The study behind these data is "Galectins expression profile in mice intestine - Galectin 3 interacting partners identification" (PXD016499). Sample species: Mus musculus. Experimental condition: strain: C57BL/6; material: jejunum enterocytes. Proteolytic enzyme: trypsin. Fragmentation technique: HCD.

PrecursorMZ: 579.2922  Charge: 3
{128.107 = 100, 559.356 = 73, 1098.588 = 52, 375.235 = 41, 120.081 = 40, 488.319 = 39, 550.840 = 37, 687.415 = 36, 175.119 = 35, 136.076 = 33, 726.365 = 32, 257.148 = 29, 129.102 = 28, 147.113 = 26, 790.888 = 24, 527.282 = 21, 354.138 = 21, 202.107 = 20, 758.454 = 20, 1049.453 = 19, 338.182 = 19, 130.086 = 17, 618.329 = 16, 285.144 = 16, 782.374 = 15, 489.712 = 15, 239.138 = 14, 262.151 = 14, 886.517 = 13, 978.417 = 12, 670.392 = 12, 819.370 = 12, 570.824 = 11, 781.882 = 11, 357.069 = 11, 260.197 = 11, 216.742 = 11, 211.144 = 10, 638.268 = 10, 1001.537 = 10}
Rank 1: (+42.01)-LESEHPDQAQAILSR
Estimated confidence: probable
Molecular formula: C73H118N22O27
Calculated mass: 1734.8537 Da
Matched intensity: 67%
Protein: Spectrin beta chain, non-erythrocytic 1 (Sptbn1, Q62261)
Position in protein: 1022-1036
Protein's organism: Mus musculus
Precursor neutral mass: 1734.855 Da
Peak identities: a1+ at 128.107; y5+ at 559.356; y10+ at 1098.588; y3+ at 375.235; y4+ at 488.319; y6+ at 687.415; y1+ at 175.119; y13++ at 726.365; a2+ at 257.148; y14++ at 790.888; int(SEH) at 354.138; y7+ at 758.454; b9+ at 1049.453; y11++ at 618.329; b2+ at 285.144; y14-NH3++ at 782.374; b8++ at 489.712; y2+ at 262.151; y8+ at 886.517; b8+ at 978.417; y6-NH3+ at 670.392; y14-H2O++ at 781.882; y9+ at 1001.537